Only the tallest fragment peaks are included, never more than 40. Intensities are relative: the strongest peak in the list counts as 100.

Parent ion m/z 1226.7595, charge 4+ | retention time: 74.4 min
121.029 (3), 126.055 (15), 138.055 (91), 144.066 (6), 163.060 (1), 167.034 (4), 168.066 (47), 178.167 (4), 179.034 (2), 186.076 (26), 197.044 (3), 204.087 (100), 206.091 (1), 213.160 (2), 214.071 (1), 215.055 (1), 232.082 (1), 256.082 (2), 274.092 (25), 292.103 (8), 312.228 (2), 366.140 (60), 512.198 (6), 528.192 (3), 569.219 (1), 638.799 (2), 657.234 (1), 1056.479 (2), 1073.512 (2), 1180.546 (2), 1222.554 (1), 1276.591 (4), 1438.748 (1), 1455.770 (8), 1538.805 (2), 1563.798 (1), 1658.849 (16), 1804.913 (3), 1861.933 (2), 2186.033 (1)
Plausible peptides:
- VLVAPPSEEANTTK, glycosylated (about 3447 Da of glycan, composition uncertain), taking the precursor as the M+1 isotope peak (prob. 90%)
Measured neutral mass: 4903.009 Da
Annotation:
138.06	ox HexNAc fragment
144.07	ox HexNAc fragment
168.07	ox HexNAc-2H2O
186.08	ox HexNAc-H2O
204.09	ox HexNAc
213.16	b2
274.09	ox NeuAc-H2O
292.10	ox NeuAc
312.23	b3
366.14	ox HexHexNAc
512.20	ox HexHexNAcFuc
528.19	ox Hex2HexNAc
657.23	ox HexHexNAcNeuAc
1056.48	y10-NH3
1073.51	y10
1455.77	Y0
1658.85	Y1
1804.91	Y1+Fuc
1861.93	Y2
2186.03	Y4

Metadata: The sample: organism: Mus musculus; material: brain; treatment: untreated; extract: C18 desalting, MAX then HILIC glycopeptide enrichment. The protease used was trypsin. Acquisition: HCD on Orbitrap Fusion Lumos.